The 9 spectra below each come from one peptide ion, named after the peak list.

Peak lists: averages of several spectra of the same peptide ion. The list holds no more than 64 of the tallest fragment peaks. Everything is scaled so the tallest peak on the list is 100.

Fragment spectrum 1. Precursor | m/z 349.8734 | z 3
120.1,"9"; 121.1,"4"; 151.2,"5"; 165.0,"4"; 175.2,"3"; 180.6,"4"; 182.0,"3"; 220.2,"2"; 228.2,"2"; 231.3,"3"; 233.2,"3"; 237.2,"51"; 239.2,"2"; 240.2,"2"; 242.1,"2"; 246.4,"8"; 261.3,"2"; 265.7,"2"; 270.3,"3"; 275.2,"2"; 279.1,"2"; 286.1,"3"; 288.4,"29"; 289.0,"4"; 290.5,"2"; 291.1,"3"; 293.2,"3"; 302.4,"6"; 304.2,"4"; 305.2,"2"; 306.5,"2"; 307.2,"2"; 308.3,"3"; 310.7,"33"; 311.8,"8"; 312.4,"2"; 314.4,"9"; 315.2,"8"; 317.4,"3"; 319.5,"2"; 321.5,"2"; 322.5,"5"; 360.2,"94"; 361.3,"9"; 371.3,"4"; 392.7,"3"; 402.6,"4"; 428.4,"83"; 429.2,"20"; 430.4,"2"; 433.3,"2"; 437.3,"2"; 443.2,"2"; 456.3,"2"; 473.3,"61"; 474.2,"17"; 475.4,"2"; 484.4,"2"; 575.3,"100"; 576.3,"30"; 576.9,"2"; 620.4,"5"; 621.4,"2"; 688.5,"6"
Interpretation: RASLFINAR
Posterior probability: 99%
Intensity explained: 75%; Organism: Escherichia coli; Order not shown by the fragments: R1-L4, N7-A8
Peak annotations: 175.2 is y1; 360.2 is y3; 473.3 is y4; 237.2 is y4++; 620.4 is y5; 310.7 is y5++; 575.3 is b5; 288.4 is b5++; 688.5 is b6; 428.4 is b4 or b8-H2O++; 120.1 is imm(F); 361.3 is y3 M+1; 474.2 is y4 M+1; 576.3 is b5 M+1; 621.4 is y5 M+1

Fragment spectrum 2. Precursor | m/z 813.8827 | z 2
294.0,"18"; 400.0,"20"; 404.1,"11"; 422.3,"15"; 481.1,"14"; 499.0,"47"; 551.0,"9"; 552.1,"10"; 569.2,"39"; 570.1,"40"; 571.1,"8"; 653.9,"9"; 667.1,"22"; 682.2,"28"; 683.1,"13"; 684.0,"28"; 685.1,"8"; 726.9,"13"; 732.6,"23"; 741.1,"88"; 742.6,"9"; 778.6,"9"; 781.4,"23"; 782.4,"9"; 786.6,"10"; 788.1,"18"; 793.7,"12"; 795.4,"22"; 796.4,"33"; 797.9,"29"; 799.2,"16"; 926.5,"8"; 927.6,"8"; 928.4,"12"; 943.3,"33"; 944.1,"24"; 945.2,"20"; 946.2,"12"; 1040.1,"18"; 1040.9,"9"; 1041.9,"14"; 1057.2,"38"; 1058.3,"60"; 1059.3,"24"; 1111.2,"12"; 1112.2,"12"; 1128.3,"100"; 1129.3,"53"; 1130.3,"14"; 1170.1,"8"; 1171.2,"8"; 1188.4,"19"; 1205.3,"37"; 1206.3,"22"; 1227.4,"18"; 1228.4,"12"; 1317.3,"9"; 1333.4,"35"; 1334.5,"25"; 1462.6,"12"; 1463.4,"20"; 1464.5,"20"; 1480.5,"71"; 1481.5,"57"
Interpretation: VDGGAVANNFLM(+15.99)QFQ
Posterior probability: 99%
Intensity explained: 66%; Organism: Escherichia coli; Order not shown by the fragments: V1-A5, N9-F10
Peak annotations: 294.0 is y2; 569.2 is y4; 682.2 is y5; 943.3 is y7; 1057.2 is y8; 1128.3 is y9; 1227.4 is y10; 400.0 is b5; 499.0 is b6; 570.1 is b7; 684.0 is b8; 1058.3 is b11; 1205.3 is b12; 1333.4 is b13; 1480.5 is b14; 404.1 is y3-H2O; 551.0 is y4-H2O; 1111.2 is y9-NH3; 481.1 is b6-H2O; 667.1 is b8-NH3; 1188.4 is b12-NH3; 1462.6 is b14-H2O; 1463.4 is b14-NH3; 552.1 is b7-H2O or y4-NH3; 571.1 is b7 M+1; 683.1 is y5 M+1; 685.1 is b8 M+1; 1059.3 is b11 M+1; 1129.3 is y9 M+1; 1206.3 is b12 M+1; 1228.4 is y10 M+1; 1334.5 is b13 M+1; 1464.5 is b14-NH3 M+1; 1481.5 is b14 M+1

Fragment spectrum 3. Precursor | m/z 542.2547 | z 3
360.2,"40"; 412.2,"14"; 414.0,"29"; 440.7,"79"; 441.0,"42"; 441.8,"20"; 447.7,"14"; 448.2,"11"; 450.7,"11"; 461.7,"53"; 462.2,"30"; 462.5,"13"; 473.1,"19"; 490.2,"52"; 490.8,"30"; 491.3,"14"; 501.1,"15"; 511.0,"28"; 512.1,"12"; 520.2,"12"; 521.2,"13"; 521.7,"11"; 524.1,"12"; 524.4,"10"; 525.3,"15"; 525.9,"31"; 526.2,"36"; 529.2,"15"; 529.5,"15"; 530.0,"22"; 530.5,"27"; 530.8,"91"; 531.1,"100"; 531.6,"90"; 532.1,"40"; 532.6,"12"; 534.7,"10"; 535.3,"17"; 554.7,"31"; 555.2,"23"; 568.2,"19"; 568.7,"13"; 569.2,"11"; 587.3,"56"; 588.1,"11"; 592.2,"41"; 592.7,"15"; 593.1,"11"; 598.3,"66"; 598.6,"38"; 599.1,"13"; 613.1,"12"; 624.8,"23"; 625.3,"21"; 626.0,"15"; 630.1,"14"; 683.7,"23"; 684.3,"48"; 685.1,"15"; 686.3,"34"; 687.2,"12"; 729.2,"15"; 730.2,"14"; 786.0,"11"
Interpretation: Q(-17.03)M(+15.99)GNSEVGHVNLGAGR
Posterior probability: 99%
Intensity explained: 25%; Organism: Escherichia coli; Order not shown by the fragments: Q1-M2, G3-N4, G8-H9, N11-L12, G13-R16
Peak annotations: 360.2 is y4; 587.3 is y6; 686.3 is y7; 440.7 is y9++; 490.2 is y10++; 554.7 is y11++; 598.3 is y12++; 684.3 is y14++; 412.2 is y8++ or b4-H2O; 687.2 is y7 M+1

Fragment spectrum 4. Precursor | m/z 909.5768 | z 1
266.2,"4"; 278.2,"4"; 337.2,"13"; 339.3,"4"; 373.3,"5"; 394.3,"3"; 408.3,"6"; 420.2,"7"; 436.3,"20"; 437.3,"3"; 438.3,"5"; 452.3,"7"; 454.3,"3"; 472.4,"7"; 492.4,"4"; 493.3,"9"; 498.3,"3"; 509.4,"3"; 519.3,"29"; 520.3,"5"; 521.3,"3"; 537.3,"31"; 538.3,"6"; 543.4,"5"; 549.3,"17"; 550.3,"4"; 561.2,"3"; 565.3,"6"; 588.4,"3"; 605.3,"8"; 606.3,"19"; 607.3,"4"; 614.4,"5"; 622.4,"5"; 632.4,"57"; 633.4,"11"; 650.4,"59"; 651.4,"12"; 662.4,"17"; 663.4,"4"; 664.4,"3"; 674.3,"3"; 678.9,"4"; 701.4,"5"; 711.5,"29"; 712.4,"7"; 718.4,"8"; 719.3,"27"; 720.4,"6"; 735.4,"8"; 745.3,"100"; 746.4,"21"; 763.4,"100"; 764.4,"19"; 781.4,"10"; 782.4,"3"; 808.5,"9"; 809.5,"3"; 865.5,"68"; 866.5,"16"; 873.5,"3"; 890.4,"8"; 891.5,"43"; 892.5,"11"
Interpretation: TPPAAVLLK
Posterior probability: 99%
Intensity explained: 45%; Organism: Escherichia coli; Order not shown by the fragments: P3-V6
Peak annotations: 711.5 is y7; 808.5 is y8; 537.3 is b6; 650.4 is b7; 763.4 is b8; 519.3 is b6-H2O; 632.4 is b7-H2O; 891.5 is p-H2O; 520.3 is b6-H2O M+1; 538.3 is b6 M+1; 633.4 is b7-H2O M+1; 651.4 is b7 M+1; 712.4 is y7 M+1; 764.4 is b8 M+1; 809.5 is y8 M+1

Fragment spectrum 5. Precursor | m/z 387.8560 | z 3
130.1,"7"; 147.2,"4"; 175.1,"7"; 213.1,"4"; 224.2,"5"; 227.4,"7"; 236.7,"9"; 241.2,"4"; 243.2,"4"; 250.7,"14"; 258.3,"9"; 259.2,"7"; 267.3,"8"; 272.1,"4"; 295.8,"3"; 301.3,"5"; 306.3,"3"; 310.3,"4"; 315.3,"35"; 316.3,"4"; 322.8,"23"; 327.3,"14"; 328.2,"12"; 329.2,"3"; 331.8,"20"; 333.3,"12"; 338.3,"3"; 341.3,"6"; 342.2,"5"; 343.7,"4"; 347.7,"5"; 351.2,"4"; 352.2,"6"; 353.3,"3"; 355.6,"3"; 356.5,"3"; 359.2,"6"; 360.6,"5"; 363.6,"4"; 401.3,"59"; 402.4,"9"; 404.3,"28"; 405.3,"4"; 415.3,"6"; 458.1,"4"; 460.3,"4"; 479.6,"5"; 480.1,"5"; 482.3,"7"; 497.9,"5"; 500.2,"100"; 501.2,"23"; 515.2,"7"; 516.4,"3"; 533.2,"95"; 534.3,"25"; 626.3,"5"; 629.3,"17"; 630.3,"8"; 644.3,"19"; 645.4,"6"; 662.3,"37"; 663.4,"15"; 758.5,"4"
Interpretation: RDEVEEAWK
Posterior probability: 99%
Intensity explained: 73%; Organism: Escherichia coli; Order not shown by the fragments: R1-D2
Peak annotations: 147.2 is y1; 333.3 is y2; 404.3 is y3; 533.2 is y4; 267.3 is y4++; 662.3 is y5; 331.8 is y5++; 272.1 is b2; 401.3 is b3; 500.2 is b4; 250.7 is b4++; 629.3 is b5; 315.3 is b5++; 258.3 is y4-H2O++; 644.3 is y5-H2O; 322.8 is y5-H2O++; 402.4 is b3 M+1; 405.3 is y3 M+1; 501.2 is b4 M+1; 534.3 is y4 M+1; 630.3 is b5 M+1; 645.4 is y5-H2O M+1; 663.4 is y5 M+1

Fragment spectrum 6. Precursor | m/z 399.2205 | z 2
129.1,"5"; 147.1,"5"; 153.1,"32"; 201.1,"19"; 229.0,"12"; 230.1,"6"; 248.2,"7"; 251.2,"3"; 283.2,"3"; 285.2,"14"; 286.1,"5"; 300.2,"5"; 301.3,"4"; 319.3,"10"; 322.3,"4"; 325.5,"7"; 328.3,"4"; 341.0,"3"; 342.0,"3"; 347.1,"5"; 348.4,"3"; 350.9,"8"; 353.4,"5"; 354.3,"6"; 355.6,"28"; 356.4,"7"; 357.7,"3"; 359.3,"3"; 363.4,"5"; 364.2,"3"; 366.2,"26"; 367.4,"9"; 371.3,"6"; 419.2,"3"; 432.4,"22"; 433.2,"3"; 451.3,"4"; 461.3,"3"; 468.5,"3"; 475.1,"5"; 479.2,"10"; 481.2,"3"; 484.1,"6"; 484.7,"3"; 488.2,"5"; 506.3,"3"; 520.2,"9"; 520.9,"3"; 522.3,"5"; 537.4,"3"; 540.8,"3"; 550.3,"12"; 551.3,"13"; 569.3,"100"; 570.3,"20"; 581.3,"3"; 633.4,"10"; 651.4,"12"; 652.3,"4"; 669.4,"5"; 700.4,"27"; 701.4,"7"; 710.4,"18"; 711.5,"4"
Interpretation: PMHIATK
Posterior probability: 99%
Intensity explained: 58%; Organism: Escherichia coli; Order not shown by the fragments: none
Peak annotations: 147.1 is y1; 248.2 is y2; 319.3 is y3; 432.4 is y4; 569.3 is y5; 285.2 is y5++; 700.4 is y6; 350.9 is y6++; 229.0 is b2; 366.2 is b3; 479.2 is b4; 550.3 is b5; 651.4 is b6; 129.1 is y1-H2O; 551.3 is y5-H2O; 461.3 is b4-H2O; 633.4 is b6-H2O; 201.1 is a2; 433.2 is y4 M+1; 570.3 is y5 M+1; 652.3 is b6 M+1; 701.4 is y6 M+1

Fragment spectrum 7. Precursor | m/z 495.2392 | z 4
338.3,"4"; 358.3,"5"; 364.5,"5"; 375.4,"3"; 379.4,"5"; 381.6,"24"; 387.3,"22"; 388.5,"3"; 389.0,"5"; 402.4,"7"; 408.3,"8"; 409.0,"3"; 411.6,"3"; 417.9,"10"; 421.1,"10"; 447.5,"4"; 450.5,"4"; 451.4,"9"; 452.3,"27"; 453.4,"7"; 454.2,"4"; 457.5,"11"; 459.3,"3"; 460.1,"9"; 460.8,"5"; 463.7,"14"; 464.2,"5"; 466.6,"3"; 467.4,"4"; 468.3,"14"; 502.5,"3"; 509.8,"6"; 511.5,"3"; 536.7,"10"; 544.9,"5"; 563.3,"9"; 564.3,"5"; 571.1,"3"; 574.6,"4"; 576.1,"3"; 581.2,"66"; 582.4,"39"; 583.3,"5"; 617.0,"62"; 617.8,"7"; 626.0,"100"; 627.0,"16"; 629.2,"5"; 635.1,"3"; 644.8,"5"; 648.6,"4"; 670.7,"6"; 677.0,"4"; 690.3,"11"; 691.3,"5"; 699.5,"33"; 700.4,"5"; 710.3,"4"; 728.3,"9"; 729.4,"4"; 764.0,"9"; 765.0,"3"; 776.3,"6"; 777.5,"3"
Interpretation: SGIRPLHQNC(+57.02)SFENYR
Posterior probability: 99%
Intensity explained: 49%; Organism: Escherichia coli; Order not shown by the fragments: S1-C10, Y15-R16
Peak annotations: 338.3 is y2; 452.3 is y3; 581.2 is y4; 728.3 is y5; 408.3 is y6++; 626.0 is b11++; 699.5 is b12++; 764.0 is b13++; 563.3 is y4-H2O; 617.0 is b11-H2O++; 690.3 is b12-H2O++; 453.4 is y3 M+1; 729.4 is y5 M+1

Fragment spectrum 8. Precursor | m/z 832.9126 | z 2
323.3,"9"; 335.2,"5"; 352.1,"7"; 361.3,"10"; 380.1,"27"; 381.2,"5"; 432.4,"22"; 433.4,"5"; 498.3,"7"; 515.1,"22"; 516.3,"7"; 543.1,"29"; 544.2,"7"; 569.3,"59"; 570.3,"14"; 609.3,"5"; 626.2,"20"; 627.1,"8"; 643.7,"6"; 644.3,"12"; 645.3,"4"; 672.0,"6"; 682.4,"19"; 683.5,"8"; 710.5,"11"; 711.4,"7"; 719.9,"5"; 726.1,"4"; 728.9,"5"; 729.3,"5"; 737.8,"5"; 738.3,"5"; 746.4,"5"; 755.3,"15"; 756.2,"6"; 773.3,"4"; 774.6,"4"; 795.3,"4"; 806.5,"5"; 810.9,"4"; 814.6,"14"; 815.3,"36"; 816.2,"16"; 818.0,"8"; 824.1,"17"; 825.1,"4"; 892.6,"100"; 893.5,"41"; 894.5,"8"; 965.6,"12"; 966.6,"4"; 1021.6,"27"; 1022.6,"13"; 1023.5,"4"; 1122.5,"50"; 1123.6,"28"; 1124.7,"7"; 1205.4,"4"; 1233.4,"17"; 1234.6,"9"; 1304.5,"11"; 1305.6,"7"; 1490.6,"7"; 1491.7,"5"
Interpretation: Q(-17.03)PNGYTEPLLHAWR
Posterior probability: 99%
Intensity explained: 77%; Organism: Escherichia coli; Order not shown by the fragments: Q1-P2
Peak annotations: 361.3 is y2; 432.4 is y3; 569.3 is y4; 682.4 is y5; 795.3 is y6; 892.6 is y7; 1021.6 is y8; 1122.5 is y9; 672.0 is y11++; 728.9 is y12++; 323.3 is b3; 380.1 is b4; 543.1 is b5; 644.3 is b6; 773.3 is b7; 1233.4 is b11; 1304.5 is b12; 1490.6 is b13; 626.2 is b6-H2O; 755.3 is b7-H2O; 965.6 is b9-H2O; 352.1 is a4; 515.1 is a5; 824.1 is p-H2O++; 381.2 is b4 M+1; 433.4 is y3 M+1; 544.2 is b5 M+1; 570.3 is y4 M+1; 627.1 is b6-H2O M+1; 645.3 is b6 M+1; 683.5 is y5 M+1; 893.5 is y7 M+1; 966.6 is b9-H2O M+1; 1022.6 is y8 M+1; 1123.6 is y9 M+1; 1234.6 is b11 M+1; 1305.6 is b12 M+1; 1491.7 is b13 M+1

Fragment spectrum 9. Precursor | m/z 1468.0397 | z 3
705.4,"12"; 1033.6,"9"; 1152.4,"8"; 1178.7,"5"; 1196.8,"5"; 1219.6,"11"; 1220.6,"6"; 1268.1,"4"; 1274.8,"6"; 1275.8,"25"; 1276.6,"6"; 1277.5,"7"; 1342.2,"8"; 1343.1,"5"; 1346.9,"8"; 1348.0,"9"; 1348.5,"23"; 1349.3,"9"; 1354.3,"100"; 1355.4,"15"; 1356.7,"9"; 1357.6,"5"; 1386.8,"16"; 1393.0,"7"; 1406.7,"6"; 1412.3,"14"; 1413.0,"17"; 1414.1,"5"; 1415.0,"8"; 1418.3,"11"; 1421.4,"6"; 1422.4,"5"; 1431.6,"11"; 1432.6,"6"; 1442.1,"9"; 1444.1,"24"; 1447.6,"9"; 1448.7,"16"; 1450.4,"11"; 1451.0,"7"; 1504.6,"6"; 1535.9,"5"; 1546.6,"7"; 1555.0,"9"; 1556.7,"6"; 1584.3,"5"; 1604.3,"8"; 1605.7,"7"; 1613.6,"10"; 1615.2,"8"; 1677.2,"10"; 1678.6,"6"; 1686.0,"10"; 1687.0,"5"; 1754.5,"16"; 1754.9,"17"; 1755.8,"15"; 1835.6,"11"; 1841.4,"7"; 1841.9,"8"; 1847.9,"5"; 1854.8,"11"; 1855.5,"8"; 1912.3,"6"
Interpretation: QVDPAALTVHYVTALGTDSFSQQMLDAWHGENVDTSLTQR
Posterior probability: 90%
Intensity explained: 41%; Organism: Escherichia coli; Order not shown by the fragments: Q1-D3, P4-L7, T8-V9, T13-L15, G16-D18, S19-M24, L25-D26, A27-W28, G30-E31, N32-D34, T35-R40
Peak annotations: 705.4 is y6; 1033.6 is y9; 1219.6 is y11; 1356.7 is y12; 1613.6 is y14; 1841.9 is y16; 1275.8 is y22++; 1412.3 is y25++; 1555.0 is y28++; 1604.3 is y29++; 1686.0 is y30++; 1754.5 is y31++; 1854.8 is y33++; 1354.3 is y37+++; 1178.7 is b11-NH3; 1448.7 is b14-H2O; 1220.6 is y11 M+1; 1357.6 is y12 M+1

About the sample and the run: The sample is from Escherichia coli. Frag. method: CID. The fragment scans are low resolution (about ±0.5 m/z).